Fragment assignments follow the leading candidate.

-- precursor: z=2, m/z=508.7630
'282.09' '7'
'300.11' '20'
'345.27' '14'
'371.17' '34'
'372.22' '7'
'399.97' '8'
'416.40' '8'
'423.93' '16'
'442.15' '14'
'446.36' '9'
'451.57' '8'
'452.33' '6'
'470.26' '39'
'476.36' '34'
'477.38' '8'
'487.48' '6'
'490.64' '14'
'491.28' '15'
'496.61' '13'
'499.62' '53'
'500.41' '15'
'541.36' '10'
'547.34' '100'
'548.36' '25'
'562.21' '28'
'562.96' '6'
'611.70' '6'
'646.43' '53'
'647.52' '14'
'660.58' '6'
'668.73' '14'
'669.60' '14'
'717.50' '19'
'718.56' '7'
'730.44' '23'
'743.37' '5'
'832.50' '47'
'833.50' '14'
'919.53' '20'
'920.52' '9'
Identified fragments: 345.27: y3 | 476.36: y4 | 547.34: y5 | 646.43: y6 | 717.50: y7 | 832.50: y8 | 919.53: y9 | 300.11: b3 | 371.17: b4 | 470.26: b5 | 541.36: b6 | 743.37: b8 | 282.09: b3-H2O | 499.62: precursor-H2O^2 | 372.22: b4 13C | 477.38: y4 13C | 548.36: y5 13C | 647.52: y6 13C | 718.56: y7 13C | 833.50: y8 13C | 920.52: y9 13C
Candidate sequences: {"PSDAVAMAVR": "99%"}
Mods: none
Calculated mass: 1015.5121 Da
Precursor error: -0.6 ppm
Bond coverage: 8 of 9
Neutral mass: 1015.511 Da
Residues the ladder does not order: V9-R10

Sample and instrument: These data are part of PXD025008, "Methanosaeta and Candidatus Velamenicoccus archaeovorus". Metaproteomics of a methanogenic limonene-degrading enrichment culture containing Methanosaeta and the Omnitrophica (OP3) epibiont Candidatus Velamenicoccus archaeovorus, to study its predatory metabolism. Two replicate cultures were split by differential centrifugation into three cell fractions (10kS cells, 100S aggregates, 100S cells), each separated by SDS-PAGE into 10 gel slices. Experimental condition: run type: fraction series; organism: Methanosaeta and Candidatus Velamenicoccus archaeovorus (enrichment culture); material: cells; medium: methanogenic medium with limonene as carbon source; extract: 10 000 S pellet (10kS cells); fraction: gel slice 10. Peptides were produced with trypsin as the protease. Spectra were acquired by CID fragmentation; the instrument was LTQ Orbitrap Velos. Fragment tolerance: 0.5 m/z.